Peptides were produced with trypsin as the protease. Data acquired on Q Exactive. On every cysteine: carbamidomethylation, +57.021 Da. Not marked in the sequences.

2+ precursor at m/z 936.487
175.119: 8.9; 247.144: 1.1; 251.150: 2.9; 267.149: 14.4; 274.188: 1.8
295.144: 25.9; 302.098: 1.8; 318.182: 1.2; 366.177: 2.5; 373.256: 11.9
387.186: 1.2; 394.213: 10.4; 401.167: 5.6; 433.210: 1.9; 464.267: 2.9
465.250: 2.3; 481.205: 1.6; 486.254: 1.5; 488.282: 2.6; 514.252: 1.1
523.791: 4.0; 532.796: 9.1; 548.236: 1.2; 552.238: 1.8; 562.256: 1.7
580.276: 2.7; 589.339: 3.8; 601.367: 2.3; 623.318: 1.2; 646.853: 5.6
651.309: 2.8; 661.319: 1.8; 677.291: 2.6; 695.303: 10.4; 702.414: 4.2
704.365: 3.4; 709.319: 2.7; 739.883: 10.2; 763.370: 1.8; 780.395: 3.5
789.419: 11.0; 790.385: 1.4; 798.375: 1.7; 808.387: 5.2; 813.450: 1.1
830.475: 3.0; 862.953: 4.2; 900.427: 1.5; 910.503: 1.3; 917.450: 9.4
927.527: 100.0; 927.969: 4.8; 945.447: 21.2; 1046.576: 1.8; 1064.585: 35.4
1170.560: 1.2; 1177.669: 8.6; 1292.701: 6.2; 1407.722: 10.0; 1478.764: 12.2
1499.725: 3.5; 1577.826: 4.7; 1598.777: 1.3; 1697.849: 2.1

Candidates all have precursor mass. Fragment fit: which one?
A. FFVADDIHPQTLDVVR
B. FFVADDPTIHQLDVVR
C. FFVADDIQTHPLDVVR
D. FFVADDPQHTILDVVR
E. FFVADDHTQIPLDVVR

Answer: A
Tally of matched b and y ions: 33 for A, 24 for B, 27 for C, 24 for D and 24 for E.

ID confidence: 0.99
Fragment annotation:
175.12	y1
274.19	y2
373.26	y3
488.28	y4
601.37	y5
702.41	y6
830.48	y7
927.53	y8
464.27	y8++
1064.59	y9
532.80	y9++
1177.67	y10
589.34	y10++
1292.70	y11
646.85	y11++
1407.72	y12
704.37	y12++
1478.76	y13
739.88	y13++
1577.83	y14
789.42	y14++
862.95	y15++
295.14	b2
394.21	b3
465.25	b4
580.28	b5
695.30	b6
808.39	b7
945.45	b8
1170.56	b10
1499.73	b13
1598.78	b14
1697.85	b15
813.45	y7-NH3
910.50	y8-NH3
1046.58	y9-H2O
523.79	y9-H2O++
677.29	b6-H2O
790.39	b7-H2O
267.15	a2
780.40	a7
917.45	a8
927.97	p-NH3++
247.14	int FV
251.15	int IH
302.10	int ADD
318.18	int FVA
366.18	int DIH
401.17	int VADD
433.21	int FVAD
481.21	int DDIH